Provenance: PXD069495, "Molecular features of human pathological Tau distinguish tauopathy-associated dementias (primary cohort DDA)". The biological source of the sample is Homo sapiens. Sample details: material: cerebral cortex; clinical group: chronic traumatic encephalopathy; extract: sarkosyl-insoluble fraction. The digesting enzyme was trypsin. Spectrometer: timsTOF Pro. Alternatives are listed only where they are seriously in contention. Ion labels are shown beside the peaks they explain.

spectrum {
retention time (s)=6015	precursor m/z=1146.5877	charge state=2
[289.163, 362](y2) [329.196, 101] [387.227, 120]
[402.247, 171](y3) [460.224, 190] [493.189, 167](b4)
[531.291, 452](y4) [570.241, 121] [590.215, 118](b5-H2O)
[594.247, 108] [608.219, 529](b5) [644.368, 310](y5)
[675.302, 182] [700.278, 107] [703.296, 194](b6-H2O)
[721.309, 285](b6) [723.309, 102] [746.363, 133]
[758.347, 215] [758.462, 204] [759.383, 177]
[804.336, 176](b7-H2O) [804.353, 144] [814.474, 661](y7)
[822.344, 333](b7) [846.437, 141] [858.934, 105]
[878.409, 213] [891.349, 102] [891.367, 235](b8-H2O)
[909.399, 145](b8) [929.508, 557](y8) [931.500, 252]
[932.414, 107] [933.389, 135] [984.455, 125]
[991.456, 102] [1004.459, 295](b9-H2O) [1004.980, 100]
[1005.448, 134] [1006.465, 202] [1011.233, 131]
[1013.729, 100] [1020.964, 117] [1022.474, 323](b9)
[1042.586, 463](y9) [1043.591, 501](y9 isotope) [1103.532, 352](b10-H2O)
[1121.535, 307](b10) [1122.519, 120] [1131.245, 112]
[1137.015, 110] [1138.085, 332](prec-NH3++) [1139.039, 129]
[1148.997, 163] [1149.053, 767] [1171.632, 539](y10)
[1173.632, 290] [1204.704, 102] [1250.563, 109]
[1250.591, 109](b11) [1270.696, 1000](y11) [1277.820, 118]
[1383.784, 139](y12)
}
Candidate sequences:
* FESEDLTSIVELDGLLEINR (confidence 0.99)
Molecular formula: C100H162N24O37 | Theoretical neutral mass: 2291.1533 Da | Error: +3.3 ppm | Backbone bonds with an ion: 14 of 19 | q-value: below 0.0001 | Source protein: Cytoplasmic FMR1-interacting protein 1 (CYFIP1, Q7L576) | Measured neutral mass: 2291.161 Da